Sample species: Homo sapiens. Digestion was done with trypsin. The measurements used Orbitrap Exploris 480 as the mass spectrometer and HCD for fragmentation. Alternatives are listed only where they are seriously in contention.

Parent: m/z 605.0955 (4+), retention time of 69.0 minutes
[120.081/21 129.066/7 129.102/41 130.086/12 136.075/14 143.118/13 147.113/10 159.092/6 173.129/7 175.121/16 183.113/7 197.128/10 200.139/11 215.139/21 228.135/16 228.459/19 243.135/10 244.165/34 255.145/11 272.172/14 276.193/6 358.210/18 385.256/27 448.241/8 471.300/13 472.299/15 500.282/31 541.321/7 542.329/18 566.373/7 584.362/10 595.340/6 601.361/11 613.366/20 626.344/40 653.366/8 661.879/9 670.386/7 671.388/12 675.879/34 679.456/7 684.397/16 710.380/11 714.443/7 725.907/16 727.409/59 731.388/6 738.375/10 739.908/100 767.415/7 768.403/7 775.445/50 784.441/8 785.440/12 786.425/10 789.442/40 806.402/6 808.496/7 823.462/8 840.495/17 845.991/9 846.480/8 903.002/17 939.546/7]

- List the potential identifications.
  RSLGLGPGERVEVQVLNIDIPR [99%]

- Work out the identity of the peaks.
  175.121 y1, 200.139 VQ-CO internal, 228.135 VQ internal, 255.145 y2-NH3, 272.172 y2, 385.256 y3, 500.282 y4, 613.366 y5, 626.344 b12(2+), 675.879 b13(2+), 710.380 y6-NH3, 727.409 y6, 731.388 b14-NH3(2+), 739.908 b14(2+), 789.442 b15(2+), 823.462 y7-NH3, 840.495 y7, 845.991 b16(2+), 903.002 b17(2+)

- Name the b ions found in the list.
  b12, b13, b14, b15, b16 and b17.

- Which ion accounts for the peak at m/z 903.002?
  mz=903.002; ion=b17(2+); description=the first 17 residues (RSLGLGPGERVEVQVLN), charge 2+

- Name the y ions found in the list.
  y1, y2, y3, y4, y5, y6 and y7.